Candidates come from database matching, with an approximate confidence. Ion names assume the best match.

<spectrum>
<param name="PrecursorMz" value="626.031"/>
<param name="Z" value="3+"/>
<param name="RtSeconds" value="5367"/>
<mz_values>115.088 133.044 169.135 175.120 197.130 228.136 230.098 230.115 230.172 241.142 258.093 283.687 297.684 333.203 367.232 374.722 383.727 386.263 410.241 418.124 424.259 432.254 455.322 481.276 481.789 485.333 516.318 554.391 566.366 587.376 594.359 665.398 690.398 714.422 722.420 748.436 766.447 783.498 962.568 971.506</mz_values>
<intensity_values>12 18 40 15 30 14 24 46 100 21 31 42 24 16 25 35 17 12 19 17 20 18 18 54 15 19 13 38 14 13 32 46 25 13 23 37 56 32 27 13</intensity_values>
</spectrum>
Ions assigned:
- 175.120: y1+ +R
- 690.398: y6+
- 516.318: b2-NH3+
- 230.172: intact tag
Proposed sequence: [TMT6plex]-FRP[Oxidation]IENIAPGVVYR
Reliability: less likely, 25%
Could also be: [TMT6plex]-FRPIENIAP[Oxidation]GVVYR - less likely, 10%; something unlisted - more likely than not, 65%
The fragments leave the site open.
Observed mass: 1875.071 Da

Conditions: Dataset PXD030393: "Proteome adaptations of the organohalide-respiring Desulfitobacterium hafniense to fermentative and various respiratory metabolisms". Origin (species): Desulfitobacterium hafniense DCB-2. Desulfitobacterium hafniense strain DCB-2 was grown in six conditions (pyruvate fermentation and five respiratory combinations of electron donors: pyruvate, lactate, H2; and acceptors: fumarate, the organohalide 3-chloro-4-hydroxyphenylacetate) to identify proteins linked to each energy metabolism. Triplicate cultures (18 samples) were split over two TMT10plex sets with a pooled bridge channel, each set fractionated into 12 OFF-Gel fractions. The sample: strain: DCB-2; material: cells; extract: OFF-Gel peptide fraction; fraction: 12. Protein digestion was performed with trypsin. Note that the data were acquired on Orbitrap Fusion Lumos with HCD fragmentation.